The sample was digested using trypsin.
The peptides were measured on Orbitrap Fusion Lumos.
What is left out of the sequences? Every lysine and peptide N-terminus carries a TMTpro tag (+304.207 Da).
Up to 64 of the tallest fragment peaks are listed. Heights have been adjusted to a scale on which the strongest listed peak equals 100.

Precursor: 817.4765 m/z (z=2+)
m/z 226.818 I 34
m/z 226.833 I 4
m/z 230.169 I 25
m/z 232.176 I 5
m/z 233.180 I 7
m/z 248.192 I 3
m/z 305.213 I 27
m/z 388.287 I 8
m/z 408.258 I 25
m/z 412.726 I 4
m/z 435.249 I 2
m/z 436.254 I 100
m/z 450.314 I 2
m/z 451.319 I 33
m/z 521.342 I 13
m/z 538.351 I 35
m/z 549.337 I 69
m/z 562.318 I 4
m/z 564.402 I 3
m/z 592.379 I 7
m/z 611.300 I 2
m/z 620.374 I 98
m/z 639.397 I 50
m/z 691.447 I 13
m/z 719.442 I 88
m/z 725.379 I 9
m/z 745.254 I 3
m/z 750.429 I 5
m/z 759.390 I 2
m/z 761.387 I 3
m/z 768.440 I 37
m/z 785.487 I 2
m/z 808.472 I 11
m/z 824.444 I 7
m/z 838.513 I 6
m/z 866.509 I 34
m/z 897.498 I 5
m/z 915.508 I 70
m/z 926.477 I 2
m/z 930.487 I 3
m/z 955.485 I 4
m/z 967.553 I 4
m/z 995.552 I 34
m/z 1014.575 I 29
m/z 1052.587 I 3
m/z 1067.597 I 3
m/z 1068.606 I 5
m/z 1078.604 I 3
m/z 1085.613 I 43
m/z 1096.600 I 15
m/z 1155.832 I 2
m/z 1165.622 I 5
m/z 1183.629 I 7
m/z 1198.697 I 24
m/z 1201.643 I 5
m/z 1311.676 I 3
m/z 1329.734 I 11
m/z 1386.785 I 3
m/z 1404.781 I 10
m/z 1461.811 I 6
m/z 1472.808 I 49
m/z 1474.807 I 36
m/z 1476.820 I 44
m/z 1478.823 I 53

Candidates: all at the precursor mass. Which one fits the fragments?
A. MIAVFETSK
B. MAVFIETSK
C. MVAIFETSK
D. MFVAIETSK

MIAVFETSK, labeled A. Matches (b and y ions) = 16 for A, 10 for B, 12 for C and 10 for D.

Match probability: 0.99
Peaks accounted for: 305.213 (whole tag); 408.258 (a1); 436.254 (b1); 451.319 (y1); 521.342 (a2); 538.351 (y2); 549.337 (b2); 592.379 (a3); 620.374 (b3); 639.397 (y3); 691.447 (a4); 719.442 (b4); 750.429 (y4-H2O); 768.440 (y4); 808.472 (prec-H2O²⁺); 838.513 (a5); 866.509 (b5); 897.498 (y5-H2O); 915.508 (y5); 967.553 (a6); 995.552 (b6); 1014.575 (y6); 1067.597 (y7-H2O); 1068.606 (a7); 1085.613 (y7); 1096.600 (b7); 1165.622 (b8-H2O); 1183.629 (b8); 1198.697 (y8)